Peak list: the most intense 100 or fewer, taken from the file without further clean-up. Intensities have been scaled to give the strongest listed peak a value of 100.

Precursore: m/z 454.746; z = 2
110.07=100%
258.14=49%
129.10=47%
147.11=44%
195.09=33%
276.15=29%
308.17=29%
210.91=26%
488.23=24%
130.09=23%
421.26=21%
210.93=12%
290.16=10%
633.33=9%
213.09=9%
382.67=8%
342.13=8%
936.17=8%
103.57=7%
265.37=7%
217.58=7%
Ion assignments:
ion	m/z
y1	147.11
y2	276.15
y4	488.23
b2	195.09
b3	308.17
b4	421.26
b6	633.33
y1-H2O	129.10
y1-NH3	130.09
y2-H2O	258.14
b3-H2O	290.16
PDE internal	342.13
H immonium	110.07
Likeliest peptide: HGILPDEK - 0.99
Modifications: none | Monoisotopic mass: 907.4763 Da | Matched intensity: 83% | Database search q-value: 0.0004 | Protein's organism: Bacillus subtilis | Residues whose order the peaks leave open: H1-G2, P5-D6

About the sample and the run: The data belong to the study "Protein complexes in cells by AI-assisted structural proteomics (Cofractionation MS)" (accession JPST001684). This one is from Bacillus subtilis subsp. subtilis str. 168. Proteolytic enzyme: trypsin. Data acquired on Q Exactive.